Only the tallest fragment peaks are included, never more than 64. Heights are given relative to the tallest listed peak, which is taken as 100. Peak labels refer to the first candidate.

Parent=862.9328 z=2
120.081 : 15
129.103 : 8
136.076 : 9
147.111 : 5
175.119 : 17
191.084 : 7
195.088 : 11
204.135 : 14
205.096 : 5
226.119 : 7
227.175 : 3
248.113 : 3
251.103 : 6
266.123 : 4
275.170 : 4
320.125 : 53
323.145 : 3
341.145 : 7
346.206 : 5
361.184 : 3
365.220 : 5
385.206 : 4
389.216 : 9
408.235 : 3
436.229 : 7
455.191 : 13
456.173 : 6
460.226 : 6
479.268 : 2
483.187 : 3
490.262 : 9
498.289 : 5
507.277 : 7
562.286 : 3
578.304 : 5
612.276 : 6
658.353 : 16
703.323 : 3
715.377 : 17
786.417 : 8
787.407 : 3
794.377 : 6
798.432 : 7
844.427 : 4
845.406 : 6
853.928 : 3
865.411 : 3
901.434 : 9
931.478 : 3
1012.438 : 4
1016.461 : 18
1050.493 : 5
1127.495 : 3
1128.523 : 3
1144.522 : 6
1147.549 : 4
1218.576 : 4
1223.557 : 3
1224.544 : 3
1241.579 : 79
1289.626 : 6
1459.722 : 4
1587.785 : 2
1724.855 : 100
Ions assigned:
| m/z | ion |
|---|---|
| 147.111 | y1+ +K |
| 204.135 | y2+ +G |
| 275.170 | y3+ +A |
| 346.206 | y4+ +A |
| 562.286 | y6+ +TD |
| 931.478 | y10+ |
| 1147.549 | y12+ +TD |
| 1218.576 | y13+ +A |
| 1289.626 | y14+ +A |
| 1459.722 | y16+ +GL |
| 1587.785 | y18+ +GA |
| 195.088 | b2+ +HG |
| 266.123 | b3+ +A |
| 323.145 | b4+ +G |
| 436.229 | b5+ +L |
| 578.304 | b7+ +AA |
| 794.377 | b9+ +TD |
| 865.411 | b10+ +A |
| 1050.493 | b12+ +GQ |
| 129.103 | y1-H2O+ |
| 248.113 | b3-H2O+ |
| 408.235 | a5+ |
| 853.928 | p-H2O++ |
| 1724.855 | p+ |
Hits:
1. HGAGLAATDAGQLTDAAGK (99%)
Modifications: none; Elemental formula: C71H117N23O27; Calculated monoisotopic mass: 1723.8489 Da; Explained intensity: 35%; Bonds covered: 15 of 18; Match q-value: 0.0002; Protein's organism: Streptomyces rimosus

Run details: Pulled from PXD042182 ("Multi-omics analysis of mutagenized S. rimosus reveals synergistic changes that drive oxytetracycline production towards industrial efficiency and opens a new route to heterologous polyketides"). Source species: Streptomyces rimosus subsp. rimosus. Sample conditions: material: cells. The peptides come from proteins digested with trypsin. The instrument in this experiment was Q Exactive HF. Fragment m/z values are singly charged equivalents where a charge could be assigned, and as recorded otherwise.